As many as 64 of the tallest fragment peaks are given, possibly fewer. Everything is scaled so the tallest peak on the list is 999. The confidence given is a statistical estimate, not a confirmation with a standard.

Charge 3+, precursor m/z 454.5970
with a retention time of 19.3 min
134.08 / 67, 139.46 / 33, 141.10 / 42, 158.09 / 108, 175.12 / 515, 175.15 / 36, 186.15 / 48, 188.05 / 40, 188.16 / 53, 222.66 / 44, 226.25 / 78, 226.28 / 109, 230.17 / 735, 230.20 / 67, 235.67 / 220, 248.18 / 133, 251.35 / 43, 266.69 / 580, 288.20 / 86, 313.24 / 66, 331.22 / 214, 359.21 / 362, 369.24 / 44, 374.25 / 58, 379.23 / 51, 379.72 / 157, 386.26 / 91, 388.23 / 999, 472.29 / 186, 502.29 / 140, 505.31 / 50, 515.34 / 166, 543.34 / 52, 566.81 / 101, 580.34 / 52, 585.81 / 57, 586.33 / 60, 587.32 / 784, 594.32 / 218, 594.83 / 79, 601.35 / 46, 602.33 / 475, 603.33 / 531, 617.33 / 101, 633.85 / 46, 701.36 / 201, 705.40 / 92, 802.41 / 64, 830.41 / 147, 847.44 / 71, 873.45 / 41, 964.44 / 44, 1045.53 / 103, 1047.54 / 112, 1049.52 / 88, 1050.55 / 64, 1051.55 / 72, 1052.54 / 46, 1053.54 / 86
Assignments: 158.09 = y1-NH3, 175.12 = y1, 230.17 = intact tag, 266.69 = y2 2+, 331.22 = y3 2+, 359.21 = b1, 379.23 = y4-H2O 2+, 379.72 = y4-NH3 2+, 388.23 = y4 2+, 472.29 = b2, 502.29 = y6 2+, 515.34 = y2-NH3, 587.32 = b3, 601.35 = internal NEK[TMT6plex], 701.36 = b4, 802.41 = a5, 830.41 = b5, 873.45 = y5-NH3
Proposed peptide: [TMT6plex]-EIDNEK[TMT6plex]R
Conf.: 99%
Alternative assignments: none
Modified residues: a TMT 6/10/11-plex tag on the N-terminus and a TMT 6/10/11-plex tag on K6; Theoretical neutral mass: 1360.7716 Da; Error: -1.8 ppm; Backbone bonds with an ion: 6 of 6; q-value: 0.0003; Protein match: E3 ubiquitin-protein ligase Itchy homolog (ITCH, Q96J02); Position in protein: 818-824; Species: Homo sapiens; Neutral mass: 1360.769 Da; Order not shown by the fragments: none

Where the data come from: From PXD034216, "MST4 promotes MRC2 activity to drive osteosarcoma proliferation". The sample was taken from Homo sapiens. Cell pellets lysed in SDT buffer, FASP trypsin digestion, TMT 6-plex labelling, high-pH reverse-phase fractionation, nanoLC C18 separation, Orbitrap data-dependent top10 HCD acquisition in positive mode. Sample conditions: strain: SaOS-2; material: osteosarcoma cells; tmt mix: MST4 overexpression and empty vector control, three replicates each. Protease used: trypsin. Fragment spectra were generated by HCD and measured on Orbitrap Fusion.